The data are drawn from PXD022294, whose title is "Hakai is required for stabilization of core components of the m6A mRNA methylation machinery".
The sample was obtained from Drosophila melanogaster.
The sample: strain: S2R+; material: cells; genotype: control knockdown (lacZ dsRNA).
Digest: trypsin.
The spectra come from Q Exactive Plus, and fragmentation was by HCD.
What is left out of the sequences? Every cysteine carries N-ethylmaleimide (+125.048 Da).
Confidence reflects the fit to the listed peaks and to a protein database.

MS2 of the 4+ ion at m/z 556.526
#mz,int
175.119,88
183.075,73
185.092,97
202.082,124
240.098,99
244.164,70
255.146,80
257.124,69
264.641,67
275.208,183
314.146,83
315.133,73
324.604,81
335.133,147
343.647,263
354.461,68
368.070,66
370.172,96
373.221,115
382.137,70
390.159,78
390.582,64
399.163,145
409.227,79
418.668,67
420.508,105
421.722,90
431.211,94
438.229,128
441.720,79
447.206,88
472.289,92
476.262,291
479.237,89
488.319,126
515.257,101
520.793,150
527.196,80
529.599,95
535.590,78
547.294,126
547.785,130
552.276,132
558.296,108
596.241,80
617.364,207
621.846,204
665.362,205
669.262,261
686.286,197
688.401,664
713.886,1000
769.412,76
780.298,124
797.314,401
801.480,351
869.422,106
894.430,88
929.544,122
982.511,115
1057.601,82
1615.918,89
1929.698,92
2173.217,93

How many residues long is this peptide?
Its length is 20 residues.

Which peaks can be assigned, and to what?
- y(2)+, 275.21
- y(4)+, 488.32
- y(5)+, 617.36
- y(6)+, 688.40
- y(7)+, 801.48
- y(8)+, 929.54
- y(9)+, 1057.60
- y(11)++, 621.85
- y(12)++, 665.36
- y(13)++, 713.89
- y(13)+++, 476.26
- b(2)+, 202.08
- b(6)+, 669.26
- b(6)++, 335.13
- b(7)+, 797.31
- b(7)++, 399.16
- y(9)-NH3++, 520.79
- y(14)-NH3++, 769.41
- b(7)-NH3+, 780.30
- b(7)-H2O++, 390.16
- prec-NH3++++, 552.28
- int PS, 185.09
- int QQ, 257.12
- int GQQ, 314.15
- int AEN, 315.13
- int QPSG, 370.17

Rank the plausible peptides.
  SNNHTDQPSGQQQLAENVKK 99%

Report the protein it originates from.
Fragile X messenger ribonucleoprotein 1 homolog (Fmr1, Q9NFU0), residues 657 to 676.

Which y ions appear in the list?
y2, y4, y5, y6, y7, y8, y9, y11, y12 and y13.

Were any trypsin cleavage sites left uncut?
Cleavage did not occur after K19; the total is 1.